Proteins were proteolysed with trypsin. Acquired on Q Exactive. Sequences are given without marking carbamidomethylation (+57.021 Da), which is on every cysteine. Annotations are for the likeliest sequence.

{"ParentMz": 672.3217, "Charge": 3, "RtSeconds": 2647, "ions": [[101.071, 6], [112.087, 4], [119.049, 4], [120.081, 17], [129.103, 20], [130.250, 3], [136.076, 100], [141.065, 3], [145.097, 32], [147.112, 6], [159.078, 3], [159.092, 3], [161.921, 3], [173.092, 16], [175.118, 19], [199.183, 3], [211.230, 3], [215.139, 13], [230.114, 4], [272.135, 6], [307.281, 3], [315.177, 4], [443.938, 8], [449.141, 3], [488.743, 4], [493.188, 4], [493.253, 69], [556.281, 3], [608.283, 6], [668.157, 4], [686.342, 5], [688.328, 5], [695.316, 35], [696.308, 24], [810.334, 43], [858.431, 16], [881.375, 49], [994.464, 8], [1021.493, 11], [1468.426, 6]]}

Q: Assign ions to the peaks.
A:
m/z 112.087: R-NH3 immonium
m/z 120.081: F immonium
m/z 136.076: Y immonium
m/z 145.097: a_2
m/z 173.092: b_2
m/z 175.118: y_1
m/z 230.114: b_3
m/z 272.135: y_2-NH3
m/z 493.253: y_4
m/z 556.281: b_6-H2O
m/z 608.283: y_5
m/z 688.328: b_7
m/z 695.316: y_6
m/z 810.334: y_7
m/z 858.431: b_9
m/z 881.375: y_8
m/z 994.464: y_9
m/z 1021.493: b_10

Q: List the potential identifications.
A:
- TAGSKENLGYLADSDGFNR (99%)

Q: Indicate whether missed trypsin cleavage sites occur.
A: The sequence shows 1: after K5.